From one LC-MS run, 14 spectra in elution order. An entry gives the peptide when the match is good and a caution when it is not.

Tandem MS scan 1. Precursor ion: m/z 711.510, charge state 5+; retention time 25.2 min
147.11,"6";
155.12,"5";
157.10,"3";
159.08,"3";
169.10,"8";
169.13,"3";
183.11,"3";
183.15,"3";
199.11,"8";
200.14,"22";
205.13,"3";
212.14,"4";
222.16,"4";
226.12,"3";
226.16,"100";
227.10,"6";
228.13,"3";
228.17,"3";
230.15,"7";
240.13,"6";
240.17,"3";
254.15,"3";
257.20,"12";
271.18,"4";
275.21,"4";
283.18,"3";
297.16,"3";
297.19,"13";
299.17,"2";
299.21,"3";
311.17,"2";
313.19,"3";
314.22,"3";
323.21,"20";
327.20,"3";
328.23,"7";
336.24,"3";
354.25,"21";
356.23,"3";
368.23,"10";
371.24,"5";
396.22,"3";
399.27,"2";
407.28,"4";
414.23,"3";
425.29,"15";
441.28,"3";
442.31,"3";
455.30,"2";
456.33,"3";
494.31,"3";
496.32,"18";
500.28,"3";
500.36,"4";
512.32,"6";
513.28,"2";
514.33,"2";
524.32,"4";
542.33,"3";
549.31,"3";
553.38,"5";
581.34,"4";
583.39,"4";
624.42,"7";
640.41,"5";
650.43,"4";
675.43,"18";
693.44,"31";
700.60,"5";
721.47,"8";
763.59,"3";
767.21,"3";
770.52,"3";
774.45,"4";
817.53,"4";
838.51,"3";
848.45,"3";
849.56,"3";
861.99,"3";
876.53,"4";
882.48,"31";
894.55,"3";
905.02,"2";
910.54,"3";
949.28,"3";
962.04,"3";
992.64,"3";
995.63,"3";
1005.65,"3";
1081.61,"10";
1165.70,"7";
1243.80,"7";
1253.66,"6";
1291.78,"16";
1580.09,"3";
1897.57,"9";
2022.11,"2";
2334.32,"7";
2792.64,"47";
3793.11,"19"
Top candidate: unknown
Measured neutral mass: 3552.514 Da

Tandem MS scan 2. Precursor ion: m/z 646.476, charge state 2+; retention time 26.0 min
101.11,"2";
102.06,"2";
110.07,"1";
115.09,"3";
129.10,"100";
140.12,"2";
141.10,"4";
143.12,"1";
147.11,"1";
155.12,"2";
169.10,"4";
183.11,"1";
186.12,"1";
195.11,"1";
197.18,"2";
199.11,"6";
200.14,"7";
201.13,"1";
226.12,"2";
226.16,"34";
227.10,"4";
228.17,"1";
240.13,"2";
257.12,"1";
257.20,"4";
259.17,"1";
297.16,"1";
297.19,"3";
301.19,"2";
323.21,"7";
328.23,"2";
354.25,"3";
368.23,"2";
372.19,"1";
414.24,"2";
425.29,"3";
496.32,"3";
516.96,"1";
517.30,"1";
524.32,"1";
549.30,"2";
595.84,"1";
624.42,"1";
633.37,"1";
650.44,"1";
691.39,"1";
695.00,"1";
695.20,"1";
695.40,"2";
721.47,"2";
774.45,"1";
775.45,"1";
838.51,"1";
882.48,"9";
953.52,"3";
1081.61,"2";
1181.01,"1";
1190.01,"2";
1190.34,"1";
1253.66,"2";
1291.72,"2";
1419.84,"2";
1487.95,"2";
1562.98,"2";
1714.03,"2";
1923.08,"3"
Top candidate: unknown
Measured neutral mass: 1290.937 Da

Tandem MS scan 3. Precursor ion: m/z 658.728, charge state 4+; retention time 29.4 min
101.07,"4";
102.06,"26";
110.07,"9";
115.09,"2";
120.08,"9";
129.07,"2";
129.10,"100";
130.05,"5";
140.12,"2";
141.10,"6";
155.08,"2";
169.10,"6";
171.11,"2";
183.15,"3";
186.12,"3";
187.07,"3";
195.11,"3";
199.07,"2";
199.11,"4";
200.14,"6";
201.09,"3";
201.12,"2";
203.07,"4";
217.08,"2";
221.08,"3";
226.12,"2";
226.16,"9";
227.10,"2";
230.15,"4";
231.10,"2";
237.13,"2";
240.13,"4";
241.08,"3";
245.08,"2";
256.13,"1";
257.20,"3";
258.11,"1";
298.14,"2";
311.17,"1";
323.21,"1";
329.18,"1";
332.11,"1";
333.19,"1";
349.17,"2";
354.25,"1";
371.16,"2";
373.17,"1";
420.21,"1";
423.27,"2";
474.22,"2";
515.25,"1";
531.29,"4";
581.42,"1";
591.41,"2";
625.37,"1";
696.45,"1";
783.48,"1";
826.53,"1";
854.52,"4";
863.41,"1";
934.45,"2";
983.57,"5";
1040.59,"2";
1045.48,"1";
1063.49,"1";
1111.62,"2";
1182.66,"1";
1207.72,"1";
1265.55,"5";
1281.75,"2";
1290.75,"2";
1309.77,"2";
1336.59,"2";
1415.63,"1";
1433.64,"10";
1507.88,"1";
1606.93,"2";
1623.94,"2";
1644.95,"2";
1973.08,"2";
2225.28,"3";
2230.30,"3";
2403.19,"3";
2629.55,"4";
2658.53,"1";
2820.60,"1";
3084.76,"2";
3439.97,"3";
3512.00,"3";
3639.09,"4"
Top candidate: unidentified
Measured neutral mass: 2630.883 Da

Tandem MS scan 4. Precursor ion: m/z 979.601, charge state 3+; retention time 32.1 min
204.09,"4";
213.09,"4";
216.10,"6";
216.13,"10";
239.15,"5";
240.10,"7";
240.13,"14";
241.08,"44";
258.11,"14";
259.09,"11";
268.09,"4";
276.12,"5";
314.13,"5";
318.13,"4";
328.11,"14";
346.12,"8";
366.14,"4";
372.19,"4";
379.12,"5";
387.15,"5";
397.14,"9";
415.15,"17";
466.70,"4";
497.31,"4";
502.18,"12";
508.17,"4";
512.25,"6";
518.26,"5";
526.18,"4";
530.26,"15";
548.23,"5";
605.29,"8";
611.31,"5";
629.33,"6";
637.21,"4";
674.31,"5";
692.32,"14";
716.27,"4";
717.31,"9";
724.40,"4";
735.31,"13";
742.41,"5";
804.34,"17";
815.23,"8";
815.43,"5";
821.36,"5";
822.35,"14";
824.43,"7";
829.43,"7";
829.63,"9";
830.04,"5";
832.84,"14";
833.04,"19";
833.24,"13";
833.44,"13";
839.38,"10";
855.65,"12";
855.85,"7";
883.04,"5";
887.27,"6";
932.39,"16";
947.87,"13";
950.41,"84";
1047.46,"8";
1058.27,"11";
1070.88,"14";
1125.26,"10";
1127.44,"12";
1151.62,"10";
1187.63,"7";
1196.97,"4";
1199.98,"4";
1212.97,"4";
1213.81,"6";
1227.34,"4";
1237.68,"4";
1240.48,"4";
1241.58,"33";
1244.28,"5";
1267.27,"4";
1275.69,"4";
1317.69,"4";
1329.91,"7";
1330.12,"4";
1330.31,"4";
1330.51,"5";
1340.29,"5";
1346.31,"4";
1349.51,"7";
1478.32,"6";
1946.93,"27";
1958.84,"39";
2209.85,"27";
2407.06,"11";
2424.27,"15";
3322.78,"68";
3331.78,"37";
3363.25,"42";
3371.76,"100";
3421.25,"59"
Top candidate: no reliable match
Measured neutral mass: 2935.781 Da

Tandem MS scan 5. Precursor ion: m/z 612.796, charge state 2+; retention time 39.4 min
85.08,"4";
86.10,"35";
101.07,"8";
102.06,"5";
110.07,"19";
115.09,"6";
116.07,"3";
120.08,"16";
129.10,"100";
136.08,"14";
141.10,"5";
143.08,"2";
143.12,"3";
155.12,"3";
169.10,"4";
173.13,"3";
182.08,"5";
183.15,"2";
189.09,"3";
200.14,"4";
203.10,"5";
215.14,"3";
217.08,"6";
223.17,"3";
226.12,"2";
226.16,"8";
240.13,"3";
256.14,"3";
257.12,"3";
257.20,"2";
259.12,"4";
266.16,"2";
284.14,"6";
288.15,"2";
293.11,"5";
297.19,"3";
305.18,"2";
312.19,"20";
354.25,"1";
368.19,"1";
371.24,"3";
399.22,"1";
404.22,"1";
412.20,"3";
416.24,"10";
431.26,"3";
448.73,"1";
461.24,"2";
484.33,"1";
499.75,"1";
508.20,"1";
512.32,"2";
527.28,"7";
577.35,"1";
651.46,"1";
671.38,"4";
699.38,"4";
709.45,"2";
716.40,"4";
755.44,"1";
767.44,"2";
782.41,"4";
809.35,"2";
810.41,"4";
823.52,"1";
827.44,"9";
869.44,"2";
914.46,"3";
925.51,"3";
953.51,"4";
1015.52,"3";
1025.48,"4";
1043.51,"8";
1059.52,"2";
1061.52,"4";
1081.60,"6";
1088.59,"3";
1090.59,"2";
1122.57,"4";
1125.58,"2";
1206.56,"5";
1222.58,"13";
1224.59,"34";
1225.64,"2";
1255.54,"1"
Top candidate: RMKPWQSEY, probability 0.90
Calculated monoisotopic mass: 1223.5757 Da
Measured neutral mass: 1223.577 Da
Fragment ions: 101.07 [imm Q], 102.06 [imm E], 136.08 [imm Y], 182.08 [y(1)], 288.15 [b(2)], 293.11 [y(2)-H2O], 399.22 [b(3)-NH3], 416.24 [b(3)], 448.73 [b(7)-H2O 2+], 508.20 [y(4)-H2O], 671.38 [a(5)], 699.38 [b(5)], 809.35 [y(6)], 810.41 [b(6)-NH3], 827.44 [b(6)], 914.46 [b(7)], 1015.52 [a(8)], 1043.51 [b(8)], 1224.59 [precursor]

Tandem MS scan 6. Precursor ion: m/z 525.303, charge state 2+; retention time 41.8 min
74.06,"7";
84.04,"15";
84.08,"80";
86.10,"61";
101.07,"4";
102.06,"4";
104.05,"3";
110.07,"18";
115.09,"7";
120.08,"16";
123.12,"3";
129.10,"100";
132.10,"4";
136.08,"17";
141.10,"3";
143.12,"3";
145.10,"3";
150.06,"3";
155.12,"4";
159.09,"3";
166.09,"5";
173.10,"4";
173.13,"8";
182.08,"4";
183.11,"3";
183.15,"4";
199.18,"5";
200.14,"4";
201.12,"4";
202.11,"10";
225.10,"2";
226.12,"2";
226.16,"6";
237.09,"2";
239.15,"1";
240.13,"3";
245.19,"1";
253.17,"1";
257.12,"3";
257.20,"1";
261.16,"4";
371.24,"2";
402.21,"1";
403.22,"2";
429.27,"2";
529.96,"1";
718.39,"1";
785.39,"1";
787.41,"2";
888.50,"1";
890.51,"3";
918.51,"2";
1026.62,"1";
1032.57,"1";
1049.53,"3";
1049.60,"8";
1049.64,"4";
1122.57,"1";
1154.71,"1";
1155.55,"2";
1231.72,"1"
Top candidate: TVRFVDSLI, probability 0.35
Measured neutral mass: 1048.591 Da
Fragment ions: 74.06 [a(1)], 86.10 [imm L/I], 120.08 [imm F], 132.10 [y(1)], 173.13 [a(2)], 183.11 [b(2)-H2O], 201.12 [b(2)], 245.19 [y(2)], 403.22 [b(7) 2+], 718.39 [b(6)], 787.41 [b(7)-H2O], 890.51 [a(8)], 918.51 [b(8)], 1049.60 [precursor]

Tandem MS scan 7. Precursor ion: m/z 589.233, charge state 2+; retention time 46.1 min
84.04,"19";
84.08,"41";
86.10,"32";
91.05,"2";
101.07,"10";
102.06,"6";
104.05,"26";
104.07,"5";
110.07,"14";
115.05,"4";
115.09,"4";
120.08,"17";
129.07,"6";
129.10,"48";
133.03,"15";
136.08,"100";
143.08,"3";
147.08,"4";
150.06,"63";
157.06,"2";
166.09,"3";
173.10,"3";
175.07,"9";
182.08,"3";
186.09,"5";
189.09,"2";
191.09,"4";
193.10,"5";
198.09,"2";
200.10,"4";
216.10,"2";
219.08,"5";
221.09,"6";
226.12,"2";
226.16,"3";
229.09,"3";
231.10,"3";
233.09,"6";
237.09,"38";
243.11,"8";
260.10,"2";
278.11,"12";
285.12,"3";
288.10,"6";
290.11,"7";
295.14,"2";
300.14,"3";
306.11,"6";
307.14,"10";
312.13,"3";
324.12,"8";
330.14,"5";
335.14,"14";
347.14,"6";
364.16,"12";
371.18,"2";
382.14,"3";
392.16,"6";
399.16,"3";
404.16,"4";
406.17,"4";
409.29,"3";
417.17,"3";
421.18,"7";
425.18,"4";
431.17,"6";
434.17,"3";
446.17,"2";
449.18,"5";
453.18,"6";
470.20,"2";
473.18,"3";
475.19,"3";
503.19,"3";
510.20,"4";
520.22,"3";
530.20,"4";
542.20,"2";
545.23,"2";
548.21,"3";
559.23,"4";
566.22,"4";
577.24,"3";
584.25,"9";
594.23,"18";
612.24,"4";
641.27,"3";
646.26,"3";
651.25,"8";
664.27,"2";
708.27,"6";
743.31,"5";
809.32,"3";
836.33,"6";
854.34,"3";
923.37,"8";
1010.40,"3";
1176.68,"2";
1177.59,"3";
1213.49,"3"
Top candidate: GGYGGGYGGQSSM, probability 0.99
Calculated monoisotopic mass: 1176.4506 Da
Measured neutral mass: 1176.451 Da
Fragment ions: 84.04 [imm Q-NH3], 101.07 [imm Q], 104.05 [imm M], 115.05 [b(2)], 136.08 [imm Y], 147.08 [internal SS-CO], 150.06 [y(1)], 157.06 [internal SS-H2O], 175.07 [internal SS], 186.09 [internal GQ], 193.10 [internal GY-CO], 198.09 [internal QS-H2O], 216.10 [internal QS], 219.08 [y(2)-H2O], 221.09 [internal GY], 237.09 [y(2)], 243.11 [internal GGQ], 260.10 [b(3)-H2O], 278.11 [b(3)], 306.11 [y(3)-H2O], 307.14 [a(4)], 324.12 [y(3)], 330.14 [internal GGQS], 335.14 [b(4)], 364.16 [a(5)], 392.16 [b(5)], 406.17 [internal YGGQ], 421.18 [a(6)], 431.17 [b(6)-H2O], 434.17 [y(4)-H2O], 449.18 [b(6)], 548.21 [y(6)-H2O], 584.25 [a(7)], 594.23 [b(7)-H2O], 612.24 [b(7)], 651.25 [b(8)-H2O], 708.27 [b(9)-H2O], 836.33 [b(10)-H2O], 854.34 [b(10)], 923.37 [b(11)-H2O], 1010.40 [b(12)-H2O]

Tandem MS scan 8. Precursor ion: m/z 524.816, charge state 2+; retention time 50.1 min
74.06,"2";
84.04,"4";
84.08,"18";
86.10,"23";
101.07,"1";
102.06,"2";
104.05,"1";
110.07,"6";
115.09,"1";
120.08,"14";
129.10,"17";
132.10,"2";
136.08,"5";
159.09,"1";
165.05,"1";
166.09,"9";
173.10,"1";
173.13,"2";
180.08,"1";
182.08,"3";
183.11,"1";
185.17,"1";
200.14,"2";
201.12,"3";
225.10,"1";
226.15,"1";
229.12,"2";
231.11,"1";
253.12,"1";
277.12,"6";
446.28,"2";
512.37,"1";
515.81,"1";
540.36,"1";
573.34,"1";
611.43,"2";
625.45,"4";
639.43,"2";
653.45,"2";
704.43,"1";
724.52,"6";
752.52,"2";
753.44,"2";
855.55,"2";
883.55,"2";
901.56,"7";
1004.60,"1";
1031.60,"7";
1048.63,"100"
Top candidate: no reliable match
Measured neutral mass: 1047.617 Da

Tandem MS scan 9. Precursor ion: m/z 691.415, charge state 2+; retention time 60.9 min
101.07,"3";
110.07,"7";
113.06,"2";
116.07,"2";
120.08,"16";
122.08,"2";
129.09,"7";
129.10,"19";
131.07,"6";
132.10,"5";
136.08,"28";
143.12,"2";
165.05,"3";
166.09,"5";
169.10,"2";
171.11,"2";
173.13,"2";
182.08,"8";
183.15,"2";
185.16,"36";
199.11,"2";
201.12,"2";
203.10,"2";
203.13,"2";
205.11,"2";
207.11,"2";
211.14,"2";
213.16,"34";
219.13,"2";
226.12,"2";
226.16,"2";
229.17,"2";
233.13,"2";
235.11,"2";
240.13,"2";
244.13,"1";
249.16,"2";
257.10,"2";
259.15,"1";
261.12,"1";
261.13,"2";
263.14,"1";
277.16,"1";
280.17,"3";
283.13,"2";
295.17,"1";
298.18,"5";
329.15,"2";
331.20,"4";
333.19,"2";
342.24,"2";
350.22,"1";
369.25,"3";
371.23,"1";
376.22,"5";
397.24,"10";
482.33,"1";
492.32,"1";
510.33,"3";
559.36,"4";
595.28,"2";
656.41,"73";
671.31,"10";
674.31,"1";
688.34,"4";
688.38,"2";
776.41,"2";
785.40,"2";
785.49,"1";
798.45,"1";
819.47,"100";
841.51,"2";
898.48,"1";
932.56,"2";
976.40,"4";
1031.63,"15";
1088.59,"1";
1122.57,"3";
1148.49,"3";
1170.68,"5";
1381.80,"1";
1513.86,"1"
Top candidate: no reliable match
Measured neutral mass: 1380.815 Da

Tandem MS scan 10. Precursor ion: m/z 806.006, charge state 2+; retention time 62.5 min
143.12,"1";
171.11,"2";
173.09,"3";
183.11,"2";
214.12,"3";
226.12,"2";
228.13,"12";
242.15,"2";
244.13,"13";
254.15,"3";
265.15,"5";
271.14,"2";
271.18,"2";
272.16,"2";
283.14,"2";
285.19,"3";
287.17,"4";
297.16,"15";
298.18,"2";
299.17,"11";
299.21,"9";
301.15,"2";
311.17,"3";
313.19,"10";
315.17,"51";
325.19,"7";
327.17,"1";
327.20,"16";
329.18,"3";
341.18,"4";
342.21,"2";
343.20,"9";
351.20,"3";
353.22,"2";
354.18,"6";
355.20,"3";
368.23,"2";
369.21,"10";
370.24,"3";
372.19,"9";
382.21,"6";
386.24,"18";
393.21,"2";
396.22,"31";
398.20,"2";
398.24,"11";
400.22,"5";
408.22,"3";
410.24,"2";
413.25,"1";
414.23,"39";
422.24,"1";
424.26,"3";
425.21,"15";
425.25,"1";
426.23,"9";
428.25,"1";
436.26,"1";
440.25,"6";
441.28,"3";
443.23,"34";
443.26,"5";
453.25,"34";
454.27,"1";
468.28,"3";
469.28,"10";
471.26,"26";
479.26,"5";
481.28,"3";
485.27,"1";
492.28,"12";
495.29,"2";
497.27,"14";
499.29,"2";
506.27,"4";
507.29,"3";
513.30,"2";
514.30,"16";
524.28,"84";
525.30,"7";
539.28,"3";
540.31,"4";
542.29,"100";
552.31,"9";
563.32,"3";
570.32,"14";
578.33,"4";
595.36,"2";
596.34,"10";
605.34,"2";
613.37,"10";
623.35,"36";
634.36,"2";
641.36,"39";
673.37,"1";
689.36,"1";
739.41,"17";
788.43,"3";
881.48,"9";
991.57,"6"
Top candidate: no reliable match
Measured neutral mass: 1609.997 Da
A peptide near this m/z would explain some peaks: TAAAVGAVF, charge 1, m/z 806.44; its peaks: 173.09 [b(2)], 244.13 [b(3)], 265.15 [y(2)], 315.17 [b(4)], 393.21 [y(4)], 414.23 [b(5)], 471.26 [b(6)], 492.28 [y(5)], 542.29 [b(7)], 563.32 [y(6)], 634.36 [y(7)], 641.36 [b(8)]

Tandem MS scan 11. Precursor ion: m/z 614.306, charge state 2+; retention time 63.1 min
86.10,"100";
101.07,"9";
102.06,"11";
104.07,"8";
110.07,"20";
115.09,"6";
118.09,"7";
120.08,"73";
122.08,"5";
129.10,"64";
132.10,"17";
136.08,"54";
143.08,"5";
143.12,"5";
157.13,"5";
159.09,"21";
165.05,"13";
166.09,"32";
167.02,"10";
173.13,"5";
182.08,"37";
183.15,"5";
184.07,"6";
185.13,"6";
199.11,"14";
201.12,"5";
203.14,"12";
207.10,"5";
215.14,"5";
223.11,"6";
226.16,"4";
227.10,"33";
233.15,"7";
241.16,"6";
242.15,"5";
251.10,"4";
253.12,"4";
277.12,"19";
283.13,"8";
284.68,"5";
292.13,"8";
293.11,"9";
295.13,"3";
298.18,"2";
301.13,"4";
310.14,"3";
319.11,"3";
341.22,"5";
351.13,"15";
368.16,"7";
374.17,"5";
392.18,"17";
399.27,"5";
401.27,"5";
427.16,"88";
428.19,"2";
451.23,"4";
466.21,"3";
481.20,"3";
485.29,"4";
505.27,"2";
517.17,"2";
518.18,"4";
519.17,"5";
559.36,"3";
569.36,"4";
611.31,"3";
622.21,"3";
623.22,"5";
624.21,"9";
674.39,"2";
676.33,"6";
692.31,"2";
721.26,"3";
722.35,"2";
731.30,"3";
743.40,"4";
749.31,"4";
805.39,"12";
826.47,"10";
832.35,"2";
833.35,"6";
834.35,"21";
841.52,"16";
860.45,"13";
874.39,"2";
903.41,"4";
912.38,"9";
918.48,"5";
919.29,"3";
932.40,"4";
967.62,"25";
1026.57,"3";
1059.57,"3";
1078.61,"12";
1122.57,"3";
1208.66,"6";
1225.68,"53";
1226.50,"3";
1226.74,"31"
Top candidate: IAKFVDGEWY, probability 0.80
Measured neutral mass: 1226.597 Da
Fragment ions: 86.10 [imm L/I], 102.06 [imm E], 120.08 [imm F], 136.08 [imm Y], 157.13 [a(2)], 159.09 [imm W], 182.08 [y(1)], 185.13 [b(2)], 368.16 [y(2)], 559.36 [b(5)], 674.39 [b(6)], 860.45 [b(8)]

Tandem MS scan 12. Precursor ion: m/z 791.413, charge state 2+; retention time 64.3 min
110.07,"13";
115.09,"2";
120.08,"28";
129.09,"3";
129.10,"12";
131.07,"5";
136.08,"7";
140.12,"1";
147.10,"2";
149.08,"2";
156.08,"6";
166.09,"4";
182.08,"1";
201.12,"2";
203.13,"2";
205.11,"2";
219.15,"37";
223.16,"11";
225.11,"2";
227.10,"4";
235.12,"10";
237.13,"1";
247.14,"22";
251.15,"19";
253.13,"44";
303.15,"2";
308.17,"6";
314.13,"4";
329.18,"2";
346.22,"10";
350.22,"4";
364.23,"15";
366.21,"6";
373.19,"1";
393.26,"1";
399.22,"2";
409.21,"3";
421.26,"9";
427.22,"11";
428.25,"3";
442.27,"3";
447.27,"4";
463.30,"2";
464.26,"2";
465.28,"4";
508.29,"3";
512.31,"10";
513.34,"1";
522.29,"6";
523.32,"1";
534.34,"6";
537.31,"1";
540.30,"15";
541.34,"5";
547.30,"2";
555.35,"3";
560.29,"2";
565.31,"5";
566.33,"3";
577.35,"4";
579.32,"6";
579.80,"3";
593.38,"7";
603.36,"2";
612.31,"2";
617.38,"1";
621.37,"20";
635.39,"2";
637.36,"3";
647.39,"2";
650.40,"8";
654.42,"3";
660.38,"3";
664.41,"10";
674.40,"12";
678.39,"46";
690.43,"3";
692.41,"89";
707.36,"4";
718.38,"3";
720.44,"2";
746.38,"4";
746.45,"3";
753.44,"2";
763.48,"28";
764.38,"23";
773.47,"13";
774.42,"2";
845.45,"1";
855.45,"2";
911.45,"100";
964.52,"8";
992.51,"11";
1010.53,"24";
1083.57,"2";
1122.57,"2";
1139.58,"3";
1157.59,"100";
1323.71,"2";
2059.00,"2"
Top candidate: PDVIFVFGFRTHF, probability 0.98
Calculated monoisotopic mass: 1580.8140 Da
Measured neutral mass: 1580.811 Da
Fragment ions: 110.07 [imm H], 120.08 [imm F], 166.09 [y(1)], 303.15 [y(2)], 560.29 [y(4)], 707.36 [y(5)], 746.38 [y(6)-H2O], 764.38 [y(6)], 911.45 [y(7)], 992.51 [y(8)-H2O], 1010.53 [y(8)], 1139.58 [y(9)-H2O], 1157.59 [y(9)]

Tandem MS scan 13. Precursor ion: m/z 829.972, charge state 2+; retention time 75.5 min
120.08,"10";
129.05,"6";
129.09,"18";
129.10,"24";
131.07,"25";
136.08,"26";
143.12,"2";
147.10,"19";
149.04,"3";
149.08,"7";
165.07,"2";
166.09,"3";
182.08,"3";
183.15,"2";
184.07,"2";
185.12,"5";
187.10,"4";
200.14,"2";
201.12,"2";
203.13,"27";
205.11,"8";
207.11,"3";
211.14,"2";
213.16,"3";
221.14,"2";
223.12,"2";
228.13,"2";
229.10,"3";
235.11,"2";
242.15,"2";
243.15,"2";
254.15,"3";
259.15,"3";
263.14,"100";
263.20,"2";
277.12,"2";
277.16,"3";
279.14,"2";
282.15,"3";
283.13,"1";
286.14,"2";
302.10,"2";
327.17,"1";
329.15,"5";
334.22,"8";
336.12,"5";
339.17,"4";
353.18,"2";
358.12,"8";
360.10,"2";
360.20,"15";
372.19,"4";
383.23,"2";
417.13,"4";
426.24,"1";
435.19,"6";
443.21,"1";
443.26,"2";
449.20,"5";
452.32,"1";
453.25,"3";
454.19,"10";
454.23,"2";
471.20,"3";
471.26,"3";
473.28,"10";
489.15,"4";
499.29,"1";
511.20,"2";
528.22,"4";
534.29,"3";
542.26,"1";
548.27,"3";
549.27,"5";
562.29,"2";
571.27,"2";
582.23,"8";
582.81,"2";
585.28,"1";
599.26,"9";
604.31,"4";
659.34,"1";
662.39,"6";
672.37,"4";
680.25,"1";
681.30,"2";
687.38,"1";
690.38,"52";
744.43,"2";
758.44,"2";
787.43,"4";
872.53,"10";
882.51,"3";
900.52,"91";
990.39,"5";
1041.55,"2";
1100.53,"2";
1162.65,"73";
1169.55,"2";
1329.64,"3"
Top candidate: unassigned
Measured neutral mass: 1657.929 Da

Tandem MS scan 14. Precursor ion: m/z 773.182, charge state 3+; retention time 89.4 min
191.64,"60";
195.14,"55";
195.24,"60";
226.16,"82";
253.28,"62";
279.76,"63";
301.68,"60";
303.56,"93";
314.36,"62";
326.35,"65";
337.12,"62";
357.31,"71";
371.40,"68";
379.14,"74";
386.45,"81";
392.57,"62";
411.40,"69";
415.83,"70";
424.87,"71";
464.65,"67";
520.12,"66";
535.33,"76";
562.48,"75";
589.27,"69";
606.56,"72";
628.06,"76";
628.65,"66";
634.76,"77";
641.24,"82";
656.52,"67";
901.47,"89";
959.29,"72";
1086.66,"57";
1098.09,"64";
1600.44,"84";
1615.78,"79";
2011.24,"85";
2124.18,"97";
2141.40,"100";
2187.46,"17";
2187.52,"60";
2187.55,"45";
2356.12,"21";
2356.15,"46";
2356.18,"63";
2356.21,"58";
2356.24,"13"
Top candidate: no confident match
Measured neutral mass: 2316.524 Da

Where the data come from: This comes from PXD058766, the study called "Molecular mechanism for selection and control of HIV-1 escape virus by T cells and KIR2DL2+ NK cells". The study covers Homo sapiens and Human immunodeficiency virus 1. Protease digestion: not performed. The instrument was Q Exactive HF.